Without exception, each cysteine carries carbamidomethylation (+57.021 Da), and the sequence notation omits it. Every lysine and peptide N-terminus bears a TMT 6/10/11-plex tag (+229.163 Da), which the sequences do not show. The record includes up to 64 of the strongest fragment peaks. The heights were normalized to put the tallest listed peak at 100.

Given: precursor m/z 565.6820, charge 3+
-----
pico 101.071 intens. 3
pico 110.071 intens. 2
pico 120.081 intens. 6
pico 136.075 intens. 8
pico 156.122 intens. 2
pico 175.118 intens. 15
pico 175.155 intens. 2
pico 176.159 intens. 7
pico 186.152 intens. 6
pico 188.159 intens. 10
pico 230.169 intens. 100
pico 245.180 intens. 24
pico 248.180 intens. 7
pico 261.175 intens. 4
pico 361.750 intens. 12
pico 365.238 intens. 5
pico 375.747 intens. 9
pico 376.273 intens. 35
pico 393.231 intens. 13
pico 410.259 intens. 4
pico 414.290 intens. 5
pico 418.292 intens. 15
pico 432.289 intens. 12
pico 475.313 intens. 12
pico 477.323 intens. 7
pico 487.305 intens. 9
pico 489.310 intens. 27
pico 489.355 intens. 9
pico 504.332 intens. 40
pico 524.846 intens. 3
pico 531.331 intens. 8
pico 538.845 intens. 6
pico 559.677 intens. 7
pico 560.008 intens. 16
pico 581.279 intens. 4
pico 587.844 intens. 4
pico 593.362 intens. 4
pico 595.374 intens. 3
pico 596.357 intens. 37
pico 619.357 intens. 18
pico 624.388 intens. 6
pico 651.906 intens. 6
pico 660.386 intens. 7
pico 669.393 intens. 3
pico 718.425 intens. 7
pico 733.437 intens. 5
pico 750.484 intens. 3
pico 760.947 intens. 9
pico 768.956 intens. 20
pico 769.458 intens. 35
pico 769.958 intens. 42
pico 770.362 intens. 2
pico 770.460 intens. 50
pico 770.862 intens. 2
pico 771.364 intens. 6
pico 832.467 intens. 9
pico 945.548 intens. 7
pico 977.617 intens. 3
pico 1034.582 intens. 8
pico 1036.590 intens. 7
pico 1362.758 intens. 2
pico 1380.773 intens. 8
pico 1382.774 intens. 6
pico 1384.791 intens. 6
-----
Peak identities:
| m/z | ion |
|---|---|
| 376.273 | y1 +K |
| 504.332 | y2 +Q |
| 619.357 | y3 +D |
| 718.425 | y4 +V |
| 832.467 | y5 +N |
| 945.548 | y6 +L |
| 651.906 | y7(2+) +K |
| 393.231 | b1 +Y |
| 750.484 | b2 +K |
| 375.747 | b2(2+) |
| 432.289 | b3(2+) +L |
| 977.617 | b4 +N |
| 489.310 | b4(2+) |
| 538.845 | b5(2+) +V |
| 596.357 | b6(2+) +D |
| 660.386 | b7(2+) +Q |
| 487.305 | y2-NH3 |
| 587.844 | b6-NH3(2+) |
| 365.238 | a1 |
| 559.677 | precursor-H2O(3+) |
| 560.008 | precursor-NH3(3+) |
| 101.071 | imm Q |
| 136.075 | imm Y |
| 230.169 | cleaved tag |
Peptide: YKLNVDQK, probability 99%
PTMs: only the fixed ones | Monoisotopic mass: 1694.0335 Da | Precursor mass error: -5.5 ppm | Bonds covered: 7 of 7 | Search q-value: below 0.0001 | Precursor neutral mass: 1694.024 Da

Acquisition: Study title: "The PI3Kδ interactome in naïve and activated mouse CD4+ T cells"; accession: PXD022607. Organism of origin: Mus musculus. Conditions of this sample: material: CD4+ T cell blasts; extract: streptavidin affinity purification; mixed: p110δ-AviTag vs control pull-down, unstimulated vs TCR-stimulated. The enzyme used for digestion was trypsin. MS/MS on Q Exactive Plus, fragmentation by HCD.